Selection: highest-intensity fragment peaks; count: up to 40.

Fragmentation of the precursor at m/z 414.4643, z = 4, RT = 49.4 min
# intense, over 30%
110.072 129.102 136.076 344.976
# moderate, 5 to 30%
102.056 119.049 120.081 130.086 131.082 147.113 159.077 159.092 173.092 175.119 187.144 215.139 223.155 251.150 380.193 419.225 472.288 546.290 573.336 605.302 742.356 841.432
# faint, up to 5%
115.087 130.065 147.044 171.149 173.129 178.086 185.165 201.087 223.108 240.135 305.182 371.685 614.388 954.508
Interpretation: YSAELHIVHWNSAK, 0.99
Mods: none; Chemical formula: C76H111N21O21; Mass error: +1.1 ppm; Cleavages seen: 8 of 13; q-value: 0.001; From protein: Carbonic anhydrase (CA1, A0A8D0JYP3); Protein's organism: Sus scrofa; Measured neutral mass: 1653.828 Da
Fragment ions:
ion	m/z
y1+	147.113
y3+	305.182
y4+	419.225
y5+	605.302
y6+	742.356
y6++	371.685
y7+	841.432
y8+	954.508
y9++	546.290
y1-H2O+	129.102
y1-NH3+	130.086
a2+	223.108
SA-CO internal	131.082
SA internal	159.077
AE-CO internal	173.092
AE internal	201.087
LH-CO internal	223.155
LH internal	251.150
ELH internal	380.193
imm E	102.056
imm H	110.072
imm Y	136.076
imm W	159.092

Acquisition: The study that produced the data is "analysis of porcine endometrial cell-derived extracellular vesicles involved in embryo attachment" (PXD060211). The origin of the sample is Sus scrofa domesticus. Sample details: strain: primary endometrial cells; material: extracellular vesicles from cell culture medium; medium: DMEM without fetal bovine serum. Digested with trypsin. Measured on Q Exactive.